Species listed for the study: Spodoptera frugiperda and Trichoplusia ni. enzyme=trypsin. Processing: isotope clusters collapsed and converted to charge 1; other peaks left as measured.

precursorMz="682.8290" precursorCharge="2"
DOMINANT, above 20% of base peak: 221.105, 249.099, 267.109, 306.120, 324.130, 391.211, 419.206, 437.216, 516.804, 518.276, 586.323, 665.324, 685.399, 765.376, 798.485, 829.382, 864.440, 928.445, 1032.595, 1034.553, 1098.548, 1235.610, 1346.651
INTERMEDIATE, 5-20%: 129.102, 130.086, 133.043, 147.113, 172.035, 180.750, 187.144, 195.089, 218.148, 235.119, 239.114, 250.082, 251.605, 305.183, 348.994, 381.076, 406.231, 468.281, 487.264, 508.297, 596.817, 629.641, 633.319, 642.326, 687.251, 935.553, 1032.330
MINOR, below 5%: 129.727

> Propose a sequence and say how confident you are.
EHGLVFM(ox)ETSAK
Confidence in the match: confident

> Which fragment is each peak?
mz,ion
147.113,y1
218.148,y2
305.183,y3
406.231,y4
829.382,y7
928.445,y8
1098.548,y10
1235.610,y11
267.109,b2
324.130,b3
437.216,b4
129.102,y1-H2O
130.086,y1-NH3
765.376,y7-CH4SO
1034.553,y10-CH4SO
249.099,b2-H2O
306.120,b3-H2O
419.206,b4-H2O
518.276,b5-H2O
239.114,a2
195.089,int HG

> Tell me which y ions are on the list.
y1, y2, y3, y4, y7, y8, y10 and y11.

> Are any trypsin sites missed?
Zero missed sites.